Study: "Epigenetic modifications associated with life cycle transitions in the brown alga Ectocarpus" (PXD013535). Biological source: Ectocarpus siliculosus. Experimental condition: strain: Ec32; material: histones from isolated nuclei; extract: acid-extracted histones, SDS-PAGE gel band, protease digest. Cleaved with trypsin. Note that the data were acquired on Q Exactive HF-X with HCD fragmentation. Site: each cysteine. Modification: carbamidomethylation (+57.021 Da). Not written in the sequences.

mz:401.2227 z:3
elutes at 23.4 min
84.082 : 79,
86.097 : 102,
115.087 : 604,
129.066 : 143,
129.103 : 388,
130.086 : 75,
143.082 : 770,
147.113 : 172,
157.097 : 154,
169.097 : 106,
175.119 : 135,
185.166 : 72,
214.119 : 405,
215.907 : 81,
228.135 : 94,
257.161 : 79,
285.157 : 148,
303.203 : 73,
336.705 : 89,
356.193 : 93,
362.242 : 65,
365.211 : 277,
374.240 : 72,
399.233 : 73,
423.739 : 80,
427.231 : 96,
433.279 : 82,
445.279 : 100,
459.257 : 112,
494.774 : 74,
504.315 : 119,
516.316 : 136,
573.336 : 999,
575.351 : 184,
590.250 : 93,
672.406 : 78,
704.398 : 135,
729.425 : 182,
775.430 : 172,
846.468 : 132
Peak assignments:
immonium K-NH3: 84.08
a2: 115.09
y1-H2O: 129.10
y1-NH3: 130.09
b2: 143.08
y1: 147.11
b3: 214.12
a4: 257.16
b4: 285.16
b5: 356.19
y3: 362.24
a6: 399.23
y9^2+: 423.74
b6: 427.23
y4: 433.28
y10^2+: 459.26
y11^2+: 494.77
y5: 504.32
y6: 575.35
y7: 704.40
y8: 775.43
y9: 846.47
Ranking:
#1 AAAAAAAEAAASKK | very strong, 99%
Formula: C50H88N16O18
Calculated monoisotopic mass: 1200.6463 Da
Share of listed intensity explained: 58%
Backbone bonds with an ion: 11 of 13
Source protein: Uncharacterized protein (Esi_0159_0041, D7FLE5)
Position in protein: 206-219
Probably co-isolated: AGVGAAAGVK [z=2] - b2 129.07, b3 228.14, y3 303.20, y4 374.24, y5 445.28, y6 516.32, y7 573.34, y8 672.41, y9 729.43